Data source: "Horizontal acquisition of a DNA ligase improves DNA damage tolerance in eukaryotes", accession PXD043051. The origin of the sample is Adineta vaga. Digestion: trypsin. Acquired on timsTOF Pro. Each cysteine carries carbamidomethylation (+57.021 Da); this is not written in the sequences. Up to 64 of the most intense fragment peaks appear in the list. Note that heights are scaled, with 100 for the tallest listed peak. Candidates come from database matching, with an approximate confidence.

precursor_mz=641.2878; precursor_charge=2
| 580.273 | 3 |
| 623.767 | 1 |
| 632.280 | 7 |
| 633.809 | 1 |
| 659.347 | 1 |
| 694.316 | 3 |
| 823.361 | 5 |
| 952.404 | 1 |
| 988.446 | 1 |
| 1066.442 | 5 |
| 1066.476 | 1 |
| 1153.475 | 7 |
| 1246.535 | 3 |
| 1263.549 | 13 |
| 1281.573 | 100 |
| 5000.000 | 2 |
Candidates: {"KSNEENEFER": 0.99}
Mods: none | Chemical formula: C52H80N16O22 | Calculated mass: 1280.5633 Da | Precursor error: -1.8 ppm | Bonds covered: 6 of 9 | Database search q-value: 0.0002
Annotated peaks:
| 580.273 | 3 | y4
| 623.767 | 1 | ?
| 632.280 | 7 | precursor-H2O++
| 633.809 | 1 | ?
| 659.347 | 1 | ?
| 694.316 | 3 | y5
| 823.361 | 5 | y6
| 952.404 | 1 | y7
| 988.446 | 1 | ?
| 1066.442 | 5 | y8
| 1066.476 | 1 | ?
| 1153.475 | 7 | y9
| 1246.535 | 3 | ?
| 1263.549 | 13 | ?
| 1281.573 | 100 | precursor
| 5000.000 | 2 | ?